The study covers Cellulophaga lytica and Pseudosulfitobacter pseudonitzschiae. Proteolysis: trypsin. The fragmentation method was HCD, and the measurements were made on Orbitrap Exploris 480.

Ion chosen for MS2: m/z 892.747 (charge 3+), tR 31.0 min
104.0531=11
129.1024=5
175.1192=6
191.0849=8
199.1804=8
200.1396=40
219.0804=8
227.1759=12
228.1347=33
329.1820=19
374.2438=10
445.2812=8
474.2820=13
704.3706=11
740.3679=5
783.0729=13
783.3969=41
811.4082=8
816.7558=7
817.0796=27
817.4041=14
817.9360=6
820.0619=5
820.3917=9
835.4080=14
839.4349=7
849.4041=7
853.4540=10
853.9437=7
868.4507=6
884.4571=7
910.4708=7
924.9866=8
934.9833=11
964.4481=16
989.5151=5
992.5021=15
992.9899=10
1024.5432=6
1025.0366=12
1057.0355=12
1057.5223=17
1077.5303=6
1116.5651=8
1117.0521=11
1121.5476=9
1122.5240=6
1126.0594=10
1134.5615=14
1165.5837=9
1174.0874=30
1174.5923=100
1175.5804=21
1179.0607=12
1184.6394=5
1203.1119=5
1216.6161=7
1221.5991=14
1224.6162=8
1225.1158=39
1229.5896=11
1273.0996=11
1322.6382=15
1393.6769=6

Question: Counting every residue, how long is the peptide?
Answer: 23 amino acid residues.

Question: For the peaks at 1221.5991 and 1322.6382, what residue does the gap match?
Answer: Spacing 101.0391 -> threonine (T), residue mass 101.0477.

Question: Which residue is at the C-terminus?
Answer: Lysine, written K.

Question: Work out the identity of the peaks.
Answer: 992.5021 y17^2+, 1322.6382 y11, 1221.5991 y10, 1057.0355 y18^2+, 1179.0607 y20^2+, 1229.5896 y21^2+, 934.9833 y16^2+, 1273.0996 y22^2+, 104.0531 imm. M, 853.4540 y15^2+, 820.3917 y21^3+ iso1, 1121.5476 y19^2+, 191.0849 a2, 219.0804 b2, 817.9360 y14^2+, 129.1024 y1-H2O, 820.0619 y21^3+

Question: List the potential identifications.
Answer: MSTDEEDYAALKTAFTEDRAHFK
Probability: 99%